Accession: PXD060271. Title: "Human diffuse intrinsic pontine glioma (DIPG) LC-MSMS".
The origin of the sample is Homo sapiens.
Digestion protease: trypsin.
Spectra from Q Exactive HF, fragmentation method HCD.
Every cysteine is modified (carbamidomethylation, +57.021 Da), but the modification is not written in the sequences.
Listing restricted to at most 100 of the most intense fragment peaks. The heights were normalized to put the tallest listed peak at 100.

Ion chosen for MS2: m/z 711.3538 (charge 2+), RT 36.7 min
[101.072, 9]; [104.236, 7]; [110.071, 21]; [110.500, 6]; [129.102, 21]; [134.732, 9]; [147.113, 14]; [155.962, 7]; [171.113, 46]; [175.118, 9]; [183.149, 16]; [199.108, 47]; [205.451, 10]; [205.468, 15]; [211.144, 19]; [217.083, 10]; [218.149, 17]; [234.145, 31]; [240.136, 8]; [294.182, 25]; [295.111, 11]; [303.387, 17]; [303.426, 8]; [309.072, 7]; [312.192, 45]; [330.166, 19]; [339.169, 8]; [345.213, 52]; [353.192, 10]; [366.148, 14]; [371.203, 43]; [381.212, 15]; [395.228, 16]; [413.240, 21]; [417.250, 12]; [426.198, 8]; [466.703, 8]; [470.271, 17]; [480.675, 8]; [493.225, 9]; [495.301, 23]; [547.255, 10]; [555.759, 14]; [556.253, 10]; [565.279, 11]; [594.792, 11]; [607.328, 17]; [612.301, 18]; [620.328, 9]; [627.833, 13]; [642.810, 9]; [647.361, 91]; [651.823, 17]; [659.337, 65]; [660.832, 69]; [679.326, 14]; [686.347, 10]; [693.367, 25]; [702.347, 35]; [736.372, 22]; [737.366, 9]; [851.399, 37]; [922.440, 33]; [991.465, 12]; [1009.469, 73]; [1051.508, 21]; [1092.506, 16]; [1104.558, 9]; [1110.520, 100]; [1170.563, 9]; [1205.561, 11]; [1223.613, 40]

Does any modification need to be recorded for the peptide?
No, none to report.

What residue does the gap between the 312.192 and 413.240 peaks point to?
The interval measures 101.048 and matches threonine (T), residue mass 101.048.

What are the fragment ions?
147.113: y1 +K | 234.145: y2 +S | 371.203: y3 +H | 470.271: y4 +V | 607.328: y5 +H | 736.372: y6 +E | 851.399: y7 +D | 426.198: y7^2 | 922.440: y8 +A | 1009.469: y9 +S | 1110.520: y10 +T | 555.759: y10^2 | 1223.613: y11 +L | 612.301: y11^2 | 660.832: y12^2 +P | 199.108: b2 +TP | 312.192: b3 +L | 413.240: b4 +T | 686.347: b7 +SAD | 1051.508: b10 +EHV | 594.792: b11^2 +H | 129.102: y1-H2O | 353.192: y3-H2O | 991.465: y9-H2O | 1092.506: y10-H2O | 547.255: y10-NH3^2 | 651.823: y12-H2O^2 | 294.182: b3-H2O | 395.228: b4-H2O | 1170.563: b11-H2O | 171.113: a2 | 702.347: precursor-H2O^2 | 183.149: int. PL-CO | 211.144: int. PL | 110.071: imm(H)

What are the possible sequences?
{"TPLTSADEHVHSK": "confident, 99%"}